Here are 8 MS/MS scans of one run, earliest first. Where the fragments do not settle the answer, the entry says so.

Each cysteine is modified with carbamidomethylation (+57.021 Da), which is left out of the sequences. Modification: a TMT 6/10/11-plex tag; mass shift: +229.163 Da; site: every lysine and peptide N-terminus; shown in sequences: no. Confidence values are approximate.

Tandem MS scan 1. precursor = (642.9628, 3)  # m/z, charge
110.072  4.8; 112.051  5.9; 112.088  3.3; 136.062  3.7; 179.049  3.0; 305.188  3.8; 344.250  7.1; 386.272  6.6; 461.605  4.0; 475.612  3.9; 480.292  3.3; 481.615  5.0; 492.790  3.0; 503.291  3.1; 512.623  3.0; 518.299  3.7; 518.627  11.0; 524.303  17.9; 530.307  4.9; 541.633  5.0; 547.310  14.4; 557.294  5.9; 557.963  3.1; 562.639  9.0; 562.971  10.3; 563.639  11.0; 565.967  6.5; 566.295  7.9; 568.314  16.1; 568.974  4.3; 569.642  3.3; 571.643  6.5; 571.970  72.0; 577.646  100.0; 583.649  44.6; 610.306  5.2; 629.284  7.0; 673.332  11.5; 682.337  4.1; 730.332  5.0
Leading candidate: RPGS[Phospho]VHRTPS[Phospho]RQC, weak; or RPGS[Phospho]VHRT[Phospho]PSRQC, very weak
Source protein: Muscarinic acetylcholine receptor M1 (Chrm1, P12657)
Labelled peaks (first sequence):
110.072  4.8 "immonium H"; 112.051  5.9 "?"; 112.088  3.3 "immonium R-NH3"; 136.062  3.7 "?"; 179.049  3.0 "y_1"; 305.188  3.8 "b_4-H3PO4^2+"; 344.250  7.1 "?"; 386.272  6.6 "b_1"; 461.605  4.0 "?"; 475.612  3.9 "?"; 480.292  3.3 "?"; 481.615  5.0 "?"; 492.790  3.0 "?"; 503.291  3.1 "?"; 512.623  3.0 "?"; 518.299  3.7 "?"; 518.627  11.0 "?"; 524.303  17.9 "?"; 530.307  4.9 "?"; 541.633  5.0 "?"; 547.310  14.4 "?"; 557.294  5.9 "?"; 557.963  3.1 "?"; 562.639  9.0 "?"; 562.971  10.3 "?"; 563.639  11.0 "?"; 565.967  6.5 "?"; 566.295  7.9 "?"; 568.314  16.1 "?"; 568.974  4.3 "?"; 569.642  3.3 "?"; 571.643  6.5 "?"; 571.970  72.0 "?"; 577.646  100.0 "?"; 583.649  44.6 "?"; 610.306  5.2 "precursor-H3PO4^3+"; 629.284  7.0 "y_5-H3PO4"; 673.332  11.5 "?"; 682.337  4.1 "?"; 730.332  5.0 "y_6-H3PO4"

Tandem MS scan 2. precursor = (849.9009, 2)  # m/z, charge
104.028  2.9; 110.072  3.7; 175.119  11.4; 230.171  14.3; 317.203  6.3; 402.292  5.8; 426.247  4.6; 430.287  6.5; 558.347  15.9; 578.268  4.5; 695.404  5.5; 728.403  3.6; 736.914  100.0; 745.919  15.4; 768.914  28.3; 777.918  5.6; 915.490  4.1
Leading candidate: SIQHSIS[Phospho]M[Oxidation]PAM[Oxidation]R, weak; or SIQHS[Phospho]ISM[Oxidation]PAM[Oxidation]R, weak
Labelled peaks (first sequence):
104.028  2.9 "?"; 110.072  3.7 "immonium H"; 175.119  11.4 "y_1"; 230.171  14.3 "tag ion"; 317.203  6.3 "b_1"; 402.292  5.8 "a_2"; 426.247  4.6 "y_4-CH4SO"; 430.287  6.5 "b_2"; 558.347  15.9 "b_3"; 578.268  4.5 "?"; 695.404  5.5 "b_4"; 728.403  3.6 "?"; 736.914  100.0 "?"; 745.919  15.4 "?"; 768.914  28.3 "?"; 777.918  5.6 "?"; 915.490  4.1 "?"

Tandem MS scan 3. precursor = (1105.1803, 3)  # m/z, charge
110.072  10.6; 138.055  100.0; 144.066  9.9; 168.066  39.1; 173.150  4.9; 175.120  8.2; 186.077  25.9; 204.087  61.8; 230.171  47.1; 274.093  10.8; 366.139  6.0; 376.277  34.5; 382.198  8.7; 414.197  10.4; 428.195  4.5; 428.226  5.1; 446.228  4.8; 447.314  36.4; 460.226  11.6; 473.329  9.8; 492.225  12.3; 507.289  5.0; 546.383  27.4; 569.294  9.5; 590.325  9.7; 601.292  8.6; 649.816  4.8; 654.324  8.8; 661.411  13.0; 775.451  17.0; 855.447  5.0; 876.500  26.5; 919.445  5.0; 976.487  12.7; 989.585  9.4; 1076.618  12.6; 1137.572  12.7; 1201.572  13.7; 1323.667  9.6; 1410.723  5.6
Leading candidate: GM[Oxidation]HM[Oxidation]HQVGGS[Phospho]PPASSTSSCSLTNDVAK, weak; or GM[Oxidation]HM[Oxidation]HQVGGSPPAS[Phospho]STSSCSLTNDVAK, very weak; or GM[Oxidation]HM[Oxidation]HQVGGSPPASS[Phospho]TSSCSLTNDVAK, very weak; or GM[Oxidation]HM[Oxidation]HQVGGSPPASST[Phospho]SSCSLTNDVAK, very weak
Source protein: Regulatory-associated protein of mTOR (Rptor, Q8K4Q0)
Labelled peaks (first sequence):
110.072  10.6 "immonium H"; 138.055  100.0 "?"; 144.066  9.9 "?"; 168.066  39.1 "?"; 173.150  4.9 "?"; 175.120  8.2 "?"; 186.077  25.9 "?"; 204.087  61.8 "?"; 230.171  47.1 "tag ion"; 274.093  10.8 "?"; 366.139  6.0 "?"; 376.277  34.5 "y_1"; 382.198  8.7 "?"; 414.197  10.4 "?"; 428.195  4.5 "b_5^2+"; 428.226  5.1 "?"; 446.228  4.8 "?"; 447.314  36.4 "y_2"; 460.226  11.6 "?"; 473.329  9.8 "?"; 492.225  12.3 "b_6^2+"; 507.289  5.0 "b_3-CH4SO"; 546.383  27.4 "y_3"; 569.294  9.5 "?"; 590.325  9.7 "?"; 601.292  8.6 "?"; 649.816  4.8 "?"; 654.324  8.8 "b_4-CH4SO"; 661.411  13.0 "y_4"; 775.451  17.0 "y_5"; 855.447  5.0 "?"; 876.500  26.5 "y_6"; 919.445  5.0 "b_6-CH4SO"; 976.487  12.7 "?"; 989.585  9.4 "y_7"; 1076.618  12.6 "y_8"; 1137.572  12.7 "?"; 1201.572  13.7 "?"; 1323.667  9.6 "?"; 1410.723  5.6 "y_11"

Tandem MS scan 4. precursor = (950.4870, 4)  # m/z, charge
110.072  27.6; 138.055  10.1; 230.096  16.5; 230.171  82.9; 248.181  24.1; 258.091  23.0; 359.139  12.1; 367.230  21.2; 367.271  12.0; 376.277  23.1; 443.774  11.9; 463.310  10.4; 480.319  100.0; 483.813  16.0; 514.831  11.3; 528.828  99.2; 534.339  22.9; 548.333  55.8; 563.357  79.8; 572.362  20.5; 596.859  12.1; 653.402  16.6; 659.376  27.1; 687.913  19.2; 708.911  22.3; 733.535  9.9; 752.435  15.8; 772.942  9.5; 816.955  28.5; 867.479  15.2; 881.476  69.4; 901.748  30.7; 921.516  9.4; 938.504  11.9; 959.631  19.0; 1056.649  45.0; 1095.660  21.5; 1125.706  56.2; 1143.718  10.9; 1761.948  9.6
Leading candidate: HIKEEPLS[Phospho]EEEPCTSTAVPS[Phospho]PEKK, strong; or HIKEEPLS[Phospho]EEEPCTS[Phospho]TAVPSPEKK, very weak
Source protein: Nucleolar protein 58 (Nop58, Q6DFW4)
Labelled peaks (first sequence):
110.072  27.6 "immonium H"; 138.055  10.1 "?"; 230.096  16.5 "PC-CO internal"; 230.171  82.9 "tag ion"; 248.181  24.1 "?"; 258.091  23.0 "PC internal"; 359.139  12.1 "PCT internal"; 367.230  21.2 "b_1"; 367.271  12.0 "y_2^2+"; 376.277  23.1 "y_1"; 443.774  11.9 "?"; 463.310  10.4 "?"; 480.319  100.0 "b_2"; 483.813  16.0 "b_4^2+"; 514.831  11.3 "y_5-H3PO4^2+"; 528.828  99.2 "?"; 534.339  22.9 "?"; 548.333  55.8 "b_5^2+"; 563.357  79.8 "y_6-H3PO4^2+"; 572.362  20.5 "?"; 596.859  12.1 "b_6^2+"; 653.402  16.6 "b_7^2+"; 659.376  27.1 "?"; 687.913  19.2 "b_8-H3PO4^2+"; 708.911  22.3 "?"; 733.535  9.9 "y_2"; 752.435  15.8 "b_9-H3PO4^2+"; 772.942  9.5 "?"; 816.955  28.5 "b_10-H3PO4^2+"; 867.479  15.2 "?"; 881.476  69.4 "b_11-H3PO4^2+"; 901.748  30.7 "?"; 921.516  9.4 "y_13-H3PO4^2+"; 938.504  11.9 "?"; 959.631  19.0 "y_4"; 1056.649  45.0 "?"; 1095.660  21.5 "b_5"; 1125.706  56.2 "y_6-H3PO4"; 1143.718  10.9 "?"; 1761.948  9.6 "b_11-H3PO4"

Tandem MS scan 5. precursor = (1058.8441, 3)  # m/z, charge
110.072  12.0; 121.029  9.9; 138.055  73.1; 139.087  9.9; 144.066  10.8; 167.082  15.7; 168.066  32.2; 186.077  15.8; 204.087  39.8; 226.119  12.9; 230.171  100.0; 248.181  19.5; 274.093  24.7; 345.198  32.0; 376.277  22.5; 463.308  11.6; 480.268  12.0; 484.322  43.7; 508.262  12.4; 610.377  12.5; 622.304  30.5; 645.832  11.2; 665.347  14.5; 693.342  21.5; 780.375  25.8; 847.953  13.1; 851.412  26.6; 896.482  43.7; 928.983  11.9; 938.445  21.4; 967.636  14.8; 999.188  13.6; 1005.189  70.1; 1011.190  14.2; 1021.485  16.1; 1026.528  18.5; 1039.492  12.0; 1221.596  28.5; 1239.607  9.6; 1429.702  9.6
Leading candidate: DYNASASTISPPSS[Phospho]M[Oxidation]EEDKFSK, weak; or DYNASASTISPPS[Phospho]SM[Oxidation]EEDKFSK, weak; or DYNASASTIS[Phospho]PPSSM[Oxidation]EEDKFSK, very weak
Source protein: Microtubule-associated protein 1B (Map1b, P14873)
Labelled peaks (first sequence):
110.072  12.0 "?"; 121.029  9.9 "?"; 138.055  73.1 "?"; 139.087  9.9 "?"; 144.066  10.8 "?"; 167.082  15.7 "?"; 168.066  32.2 "?"; 186.077  15.8 "?"; 204.087  39.8 "?"; 226.119  12.9 "?"; 230.171  100.0 "tag ion"; 248.181  19.5 "?"; 274.093  24.7 "?"; 345.198  32.0 "b_1"; 376.277  22.5 "y_1"; 463.308  11.6 "y_2"; 480.268  12.0 "a_2"; 484.322  43.7 "y_4^2+"; 508.262  12.4 "b_2"; 610.377  12.5 "y_3"; 622.304  30.5 "b_3"; 645.832  11.2 "?"; 665.347  14.5 "a_4"; 693.342  21.5 "b_4"; 780.375  25.8 "b_5"; 847.953  13.1 "?"; 851.412  26.6 "b_6"; 896.482  43.7 "?"; 928.983  11.9 "?"; 938.445  21.4 "b_7"; 967.636  14.8 "y_4"; 999.188  13.6 "?"; 1005.189  70.1 "?"; 1011.190  14.2 "?"; 1021.485  16.1 "b_8-H2O"; 1026.528  18.5 "?"; 1039.492  12.0 "b_8"; 1221.596  28.5 "b_10-H2O"; 1239.607  9.6 "b_10"; 1429.702  9.6 "?"

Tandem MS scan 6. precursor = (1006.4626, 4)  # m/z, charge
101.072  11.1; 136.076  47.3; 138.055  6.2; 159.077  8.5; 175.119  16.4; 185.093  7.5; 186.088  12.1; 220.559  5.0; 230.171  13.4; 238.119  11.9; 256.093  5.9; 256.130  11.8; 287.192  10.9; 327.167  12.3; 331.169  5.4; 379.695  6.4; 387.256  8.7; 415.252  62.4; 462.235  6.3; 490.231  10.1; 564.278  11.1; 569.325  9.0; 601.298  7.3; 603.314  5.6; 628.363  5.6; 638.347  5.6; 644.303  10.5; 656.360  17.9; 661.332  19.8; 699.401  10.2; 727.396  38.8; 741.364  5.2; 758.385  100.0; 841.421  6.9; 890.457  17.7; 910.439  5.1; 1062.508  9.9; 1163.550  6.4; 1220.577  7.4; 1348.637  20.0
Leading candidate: GQPGSAYDGTGQPSAAYLSM[Oxidation]SQGAVANANST[Phospho]PPPYER, moderate; or GQPGSAYDGTGQPSAAYLSM[Oxidation]SQGAVANANS[Phospho]TPPPYER, very weak
Labelled peaks (first sequence):
101.072  11.1 "immonium Q"; 136.076  47.3 "immonium Y"; 138.055  6.2 "?"; 159.077  8.5 "SA internal"; 175.119  16.4 "y_1"; 185.093  7.5 "PS internal"; 186.088  12.1 "GQ internal"; 220.559  5.0 "?"; 230.171  13.4 "tag ion"; 238.119  11.9 "PSA-H2O internal"; 256.093  5.9 "?"; 256.130  11.8 "PSA internal"; 287.192  10.9 "b_1"; 327.167  12.3 "PSAA internal"; 331.169  5.4 "y_5^2+"; 379.695  6.4 "y_6^2+"; 387.256  8.7 "a_2"; 415.252  62.4 "b_2"; 462.235  6.3 "?"; 490.231  10.1 "PSAAY internal"; 564.278  11.1 "y_4"; 569.325  9.0 "b_4"; 601.298  7.3 "?"; 603.314  5.6 "PSAAYL internal"; 628.363  5.6 "a_5"; 638.347  5.6 "b_5-H2O"; 644.303  10.5 "y_5-NH3"; 656.360  17.9 "b_5"; 661.332  19.8 "y_5"; 699.401  10.2 "a_6"; 727.396  38.8 "b_6"; 741.364  5.2 "y_6-NH3"; 758.385  100.0 "y_6"; 841.421  6.9 "y_7-H3PO4"; 890.457  17.7 "b_7"; 910.439  5.1 "?"; 1062.508  9.9 "b_9"; 1163.550  6.4 "b_10"; 1220.577  7.4 "b_11"; 1348.637  20.0 "b_12"

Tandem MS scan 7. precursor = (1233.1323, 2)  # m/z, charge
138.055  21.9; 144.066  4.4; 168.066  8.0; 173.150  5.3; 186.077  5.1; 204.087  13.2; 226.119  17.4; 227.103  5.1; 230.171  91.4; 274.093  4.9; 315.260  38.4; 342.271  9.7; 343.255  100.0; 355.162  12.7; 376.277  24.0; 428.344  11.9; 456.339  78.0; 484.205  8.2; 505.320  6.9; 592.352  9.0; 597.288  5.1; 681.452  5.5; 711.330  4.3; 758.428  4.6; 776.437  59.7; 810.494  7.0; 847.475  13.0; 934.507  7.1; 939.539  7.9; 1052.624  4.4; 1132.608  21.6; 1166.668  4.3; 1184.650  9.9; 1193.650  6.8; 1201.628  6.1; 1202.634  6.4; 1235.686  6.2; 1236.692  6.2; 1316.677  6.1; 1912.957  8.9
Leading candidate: IIPQEELNS[Phospho]PTSAPSSEK, very strong
Labelled peaks:
138.055  21.9 "?"; 144.066  4.4 "?"; 168.066  8.0 "?"; 173.150  5.3 "?"; 186.077  5.1 "?"; 204.087  13.2 "?"; 226.119  17.4 "PQ internal"; 227.103  5.1 "?"; 230.171  91.4 "tag ion"; 274.093  4.9 "?"; 315.260  38.4 "a_1"; 342.271  9.7 "?"; 343.255  100.0 "b_1"; 355.162  12.7 "PQE internal"; 376.277  24.0 "y_1"; 428.344  11.9 "a_2"; 456.339  78.0 "b_2"; 484.205  8.2 "PQEE internal"; 505.320  6.9 "y_2"; 592.352  9.0 "y_3"; 597.288  5.1 "PQEEL internal"; 681.452  5.5 "b_4"; 711.330  4.3 "PQEELN internal"; 758.428  4.6 "y_5-H2O"; 776.437  59.7 "y_5"; 810.494  7.0 "b_5"; 847.475  13.0 "y_6"; 934.507  7.1 "y_7"; 939.539  7.9 "b_6"; 1052.624  4.4 "b_7"; 1132.608  21.6 "y_9"; 1166.668  4.3 "b_8"; 1184.650  9.9 "?"; 1193.650  6.8 "?"; 1201.628  6.1 "y_10-H3PO4"; 1202.634  6.4 "y_10-H3PO4 iso1"; 1235.686  6.2 "b_9-H3PO4"; 1236.692  6.2 "b_9-H3PO4 iso1"; 1316.677  6.1 "?"; 1912.957  8.9 "?"

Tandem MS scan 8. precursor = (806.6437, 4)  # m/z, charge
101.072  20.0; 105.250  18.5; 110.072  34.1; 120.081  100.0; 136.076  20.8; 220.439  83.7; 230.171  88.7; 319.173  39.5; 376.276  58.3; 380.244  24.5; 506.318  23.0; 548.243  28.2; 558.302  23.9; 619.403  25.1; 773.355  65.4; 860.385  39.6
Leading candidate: IYIDS[Phospho]PTNTSISAASFSSLVSPQGGDGSR, weak
Labelled peaks:
101.072  20.0 "immonium Q"; 105.250  18.5 "?"; 110.072  34.1 "?"; 120.081  100.0 "immonium F"; 136.076  20.8 "immonium Y"; 220.439  83.7 "?"; 230.171  88.7 "tag ion"; 319.173  39.5 "y_3"; 376.276  58.3 "?"; 380.244  24.5 "?"; 506.318  23.0 "b_2"; 548.243  28.2 "y_6"; 558.302  23.9 "?"; 619.403  25.1 "b_3"; 773.355  65.4 "y_8"; 860.385  39.6 "y_9"

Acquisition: This sample is of Mus musculus origin. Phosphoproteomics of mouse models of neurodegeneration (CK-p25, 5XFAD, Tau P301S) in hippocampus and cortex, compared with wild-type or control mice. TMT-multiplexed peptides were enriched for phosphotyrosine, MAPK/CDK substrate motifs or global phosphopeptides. Sample conditions: method: TMT labelled, phosphopeptide enrichment, LC-MS/MS. Digestion enzyme: trypsin. How were the ions fragmented? By HCD.